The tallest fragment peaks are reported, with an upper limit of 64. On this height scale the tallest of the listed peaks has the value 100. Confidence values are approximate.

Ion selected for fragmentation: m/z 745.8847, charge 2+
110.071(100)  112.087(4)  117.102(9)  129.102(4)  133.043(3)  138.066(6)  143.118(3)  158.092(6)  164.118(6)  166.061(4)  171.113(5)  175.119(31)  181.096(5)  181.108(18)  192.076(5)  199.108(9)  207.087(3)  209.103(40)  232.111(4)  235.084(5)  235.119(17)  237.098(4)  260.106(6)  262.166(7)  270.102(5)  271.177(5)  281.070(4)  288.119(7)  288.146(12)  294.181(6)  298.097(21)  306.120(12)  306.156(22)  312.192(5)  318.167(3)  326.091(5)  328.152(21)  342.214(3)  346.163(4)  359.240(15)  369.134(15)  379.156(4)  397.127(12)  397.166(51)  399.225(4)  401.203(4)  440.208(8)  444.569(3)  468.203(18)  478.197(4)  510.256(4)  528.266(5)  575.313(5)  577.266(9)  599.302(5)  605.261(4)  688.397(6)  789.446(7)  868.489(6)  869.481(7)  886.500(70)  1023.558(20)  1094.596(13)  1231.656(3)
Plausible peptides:
1. VC[+57.0215]HAHPTLSEALR: confident, 99%
Calculated mass: 1489.7460 Da | Precursor mass error: +5.9 ppm | Explained intensity: 81% | Cleavages seen: 9 of 12 | Organism: Clonorchis sinensis | Precursor neutral mass: 1489.755 Da
Peak assignments:
m/z 175.119: y_1
m/z 359.240: y_3
m/z 575.313: y_5
m/z 688.397: y_6
m/z 789.446: y_7
m/z 886.500: y_8
m/z 1023.558: y_9
m/z 1094.596: y_10
m/z 1231.656: y_11
m/z 260.106: b_2
m/z 397.166: b_3
m/z 468.203: b_4
m/z 605.261: b_5
m/z 158.092: y_1-NH3
m/z 271.177: y_2-NH3
m/z 342.214: y_3-NH3
m/z 868.489: y_8-H2O
m/z 379.156: b_3-H2O
m/z 232.111: a_2
m/z 440.208: a_4
m/z 577.266: a_5
m/z 171.113: internal-PT-CO
m/z 181.096: internal-PT-H2O
m/z 181.108: internal-HA-CO
m/z 199.108: internal-PT
m/z 209.103: internal-HA
m/z 235.119: internal-HP
m/z 270.102: internal-C[+57.0215]H-CO
m/z 288.119: internal-SEA
m/z 294.181: internal-PTL-H2O
m/z 298.097: internal-C[+57.0215]H
m/z 306.156: internal-AHP
m/z 312.192: internal-PTL
m/z 346.163: internal-HAH
m/z 369.134: internal-C[+57.0215]HA
m/z 399.225: internal-PTLS
m/z 401.203: internal-LSEA
m/z 528.266: internal-PTLSE
m/z 599.302: internal-PTLSEA
m/z 110.071: imm H
m/z 112.087: imm R-NH3
m/z 133.043: imm C(cam)

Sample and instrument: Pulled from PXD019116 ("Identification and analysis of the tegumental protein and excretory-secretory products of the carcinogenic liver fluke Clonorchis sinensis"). The study's record names Rattus norvegicus and Clonorchis sinensis. Experimental condition: time: adult stage. Proteins were proteolysed with trypsin. The peptides were measured on LTQ Orbitrap Elite.